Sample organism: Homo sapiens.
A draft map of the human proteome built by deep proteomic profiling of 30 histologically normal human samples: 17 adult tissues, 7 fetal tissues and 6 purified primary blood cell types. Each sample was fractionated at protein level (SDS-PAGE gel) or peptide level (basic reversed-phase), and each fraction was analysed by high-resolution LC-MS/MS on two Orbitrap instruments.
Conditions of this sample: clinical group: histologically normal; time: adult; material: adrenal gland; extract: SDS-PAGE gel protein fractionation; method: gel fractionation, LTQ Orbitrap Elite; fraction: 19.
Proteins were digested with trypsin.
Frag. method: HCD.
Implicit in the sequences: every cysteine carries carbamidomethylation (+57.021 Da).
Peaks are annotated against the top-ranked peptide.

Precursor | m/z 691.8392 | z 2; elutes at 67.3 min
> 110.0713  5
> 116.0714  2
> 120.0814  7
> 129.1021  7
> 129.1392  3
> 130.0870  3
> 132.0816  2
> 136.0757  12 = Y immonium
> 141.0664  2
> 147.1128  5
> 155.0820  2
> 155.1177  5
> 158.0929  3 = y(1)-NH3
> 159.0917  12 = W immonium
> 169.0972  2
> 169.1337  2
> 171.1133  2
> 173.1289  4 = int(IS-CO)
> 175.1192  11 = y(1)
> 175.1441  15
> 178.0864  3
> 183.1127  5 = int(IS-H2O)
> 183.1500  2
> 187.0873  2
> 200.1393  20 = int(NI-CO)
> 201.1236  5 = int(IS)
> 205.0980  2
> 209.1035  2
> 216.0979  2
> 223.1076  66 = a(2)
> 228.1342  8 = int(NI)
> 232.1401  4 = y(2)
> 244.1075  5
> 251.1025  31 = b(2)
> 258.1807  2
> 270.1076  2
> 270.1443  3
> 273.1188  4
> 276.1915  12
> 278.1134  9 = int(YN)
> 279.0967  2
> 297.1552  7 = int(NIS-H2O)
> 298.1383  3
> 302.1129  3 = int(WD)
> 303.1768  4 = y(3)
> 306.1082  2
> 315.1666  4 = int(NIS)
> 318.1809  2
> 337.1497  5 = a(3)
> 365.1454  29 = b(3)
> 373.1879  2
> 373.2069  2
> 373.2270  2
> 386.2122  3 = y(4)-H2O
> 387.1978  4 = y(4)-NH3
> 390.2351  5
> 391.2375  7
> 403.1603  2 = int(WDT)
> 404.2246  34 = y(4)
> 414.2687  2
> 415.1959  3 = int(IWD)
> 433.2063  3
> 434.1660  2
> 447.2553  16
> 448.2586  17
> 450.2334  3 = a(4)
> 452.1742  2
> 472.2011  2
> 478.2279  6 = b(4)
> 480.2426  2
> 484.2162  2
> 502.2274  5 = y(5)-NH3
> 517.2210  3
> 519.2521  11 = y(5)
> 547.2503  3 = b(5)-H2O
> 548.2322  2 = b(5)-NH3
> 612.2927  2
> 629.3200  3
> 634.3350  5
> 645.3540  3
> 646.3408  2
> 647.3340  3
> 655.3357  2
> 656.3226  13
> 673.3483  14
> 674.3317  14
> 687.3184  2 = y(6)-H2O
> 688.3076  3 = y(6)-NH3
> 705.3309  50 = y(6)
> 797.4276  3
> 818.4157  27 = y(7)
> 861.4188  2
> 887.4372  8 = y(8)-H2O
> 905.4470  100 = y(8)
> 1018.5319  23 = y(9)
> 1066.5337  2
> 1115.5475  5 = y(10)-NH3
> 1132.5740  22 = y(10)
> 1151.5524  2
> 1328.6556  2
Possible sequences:
1. SYNISIWDTAGR, 0.99
Modifications: none
Calculated monoisotopic mass: 1381.6626 Da
Mass error: +0.9 ppm
Backbone bonds with an ion: 10 of 11
Taxon: Homo sapiens
Precursor neutral mass: 1381.664 Da